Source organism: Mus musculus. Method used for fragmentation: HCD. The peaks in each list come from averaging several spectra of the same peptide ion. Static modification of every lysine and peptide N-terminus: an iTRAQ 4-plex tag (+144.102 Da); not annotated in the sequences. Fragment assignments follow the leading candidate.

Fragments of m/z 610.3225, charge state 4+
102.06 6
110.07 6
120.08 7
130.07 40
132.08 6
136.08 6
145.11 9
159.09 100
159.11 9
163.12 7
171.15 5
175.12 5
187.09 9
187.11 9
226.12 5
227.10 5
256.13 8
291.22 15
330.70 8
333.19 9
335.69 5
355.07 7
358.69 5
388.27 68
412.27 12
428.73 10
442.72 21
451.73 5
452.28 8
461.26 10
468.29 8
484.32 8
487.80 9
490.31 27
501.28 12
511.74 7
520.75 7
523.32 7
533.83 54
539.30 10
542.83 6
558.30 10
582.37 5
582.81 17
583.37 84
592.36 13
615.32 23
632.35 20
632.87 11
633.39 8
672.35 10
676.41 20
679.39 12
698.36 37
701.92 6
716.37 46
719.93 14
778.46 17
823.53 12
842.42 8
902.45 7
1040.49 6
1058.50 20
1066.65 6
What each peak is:
ion	m/z
y1 +K	291.22
y2 +P	388.27
y6(2+)	461.26
y8(2+) +GV	539.30
y9(2+) +S	582.81
y10(2+) +V	632.35
b2 +TS	333.19
b4 +PA	501.28
b5 +G	558.30
b6 +G	615.32
b7 +T	716.37
b8 +W	902.45
y6-H3PO4	823.53
y6-H3PO4(2+)	412.27
y8-H3PO4(2+)	490.31
y9-H3PO4	1066.65
y9-H3PO4(2+)	533.83
y10-H3PO4(2+)	583.37
y12-H3PO4(2+)	676.41
y13-H3PO4(2+)	719.93
b7-H2O	698.36
b10-H2O	1058.50
internal SV-CO	159.11
internal SV	187.11
internal PAG	226.12
internal SPA	256.13
immonium W	159.09
tag ion	145.11
Possible sequences:
1) TSPAGGTWSSVVSGVPRLS[+79.9663]PK	almost certain
PTMs: phosphorylation on S19; Chemical formula: C99[13C]6H173N28[15N]2O34P; Theoretical neutral mass: 2437.2610 Da; Matched intensity: 68%; Bond coverage: 12 of 20; Source protein: Ataxin-2 (Atxn2, O70305); Species: Mus musculus; Stretches of unproven order: T1-S2, P3-A4, S9-V11, G14-V15, P16-S19